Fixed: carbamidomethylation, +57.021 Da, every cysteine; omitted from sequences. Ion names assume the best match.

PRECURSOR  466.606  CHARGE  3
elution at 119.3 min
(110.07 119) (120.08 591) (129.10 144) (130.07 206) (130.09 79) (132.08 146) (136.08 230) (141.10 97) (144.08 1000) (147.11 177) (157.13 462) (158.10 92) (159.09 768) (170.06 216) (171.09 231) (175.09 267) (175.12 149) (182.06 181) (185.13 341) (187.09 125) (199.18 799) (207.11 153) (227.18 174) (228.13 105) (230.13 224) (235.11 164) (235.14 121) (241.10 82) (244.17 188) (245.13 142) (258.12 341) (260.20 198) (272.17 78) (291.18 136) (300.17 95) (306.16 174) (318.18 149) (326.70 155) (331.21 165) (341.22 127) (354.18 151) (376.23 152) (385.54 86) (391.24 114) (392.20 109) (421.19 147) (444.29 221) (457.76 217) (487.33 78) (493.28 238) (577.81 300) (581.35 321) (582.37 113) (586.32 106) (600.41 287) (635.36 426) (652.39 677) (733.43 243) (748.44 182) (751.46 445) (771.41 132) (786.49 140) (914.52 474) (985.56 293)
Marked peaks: y1+ +R (175.12), y3+ +GV (331.21), y4+ +L (444.29), y5+ +H (581.35), y5++ (291.18), y6+ +A (652.39), y6++ (326.70), y7+ +V (751.46), y7++ (376.23), y8+ +Y (914.52), y8++ (457.76), y9+ +A (985.56), y9++ (493.28), y10++ +W (586.32), b2+ +LL (227.18), y6-NH3++ (318.18), y10-NH3++ (577.81), a2+ (199.18), int AY-CO (207.11), int WA-CO (230.13), int AY (235.11), int WA (258.12), int LW-CO (272.17), int LW (300.17), int WAY (421.19), H immonium (110.07), Y immonium (136.08), W immonium (159.09)
Best match: LLWAYVAHLGVR [0.99]
Formula: C68H104N18O14; Monoisotopic mass: 1396.7979 Da; Matched intensity: 50%; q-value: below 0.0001

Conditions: Taxon: Mus musculus. The sample: genotype: wild type; material: forebrain; extract: integral membrane fraction (carbonate-extracted); time: adult. Digestion protease: trypsin.